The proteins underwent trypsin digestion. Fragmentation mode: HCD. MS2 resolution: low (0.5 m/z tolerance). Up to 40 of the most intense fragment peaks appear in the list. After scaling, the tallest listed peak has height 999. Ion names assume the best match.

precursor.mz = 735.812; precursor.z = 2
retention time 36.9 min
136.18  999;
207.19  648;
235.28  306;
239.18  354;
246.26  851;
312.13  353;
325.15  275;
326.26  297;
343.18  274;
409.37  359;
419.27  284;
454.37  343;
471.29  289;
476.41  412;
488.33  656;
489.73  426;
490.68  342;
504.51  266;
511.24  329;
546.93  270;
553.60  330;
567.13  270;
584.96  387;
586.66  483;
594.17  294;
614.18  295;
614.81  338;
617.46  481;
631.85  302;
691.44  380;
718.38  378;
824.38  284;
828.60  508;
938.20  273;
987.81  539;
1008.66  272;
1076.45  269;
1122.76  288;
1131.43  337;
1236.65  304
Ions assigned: 207.19 [a2]; 235.28 [b2]; 246.26 [y2]; 471.29 [y4-NH3]; 488.33 [y4]; 504.51 [y8^2+]; 617.46 [y5]; 1122.76 [y9]; 1236.65 [y10]
Match: YANN[Deamidated]DM[Oxidation]QELEAR, 0.40; or YANNDM[Oxidation]Q[Deamidated]ELEAR, 0.40; or YAN[Deamidated]NDM[Oxidation]QELEAR, 0.15
The peaks do not settle the modification site.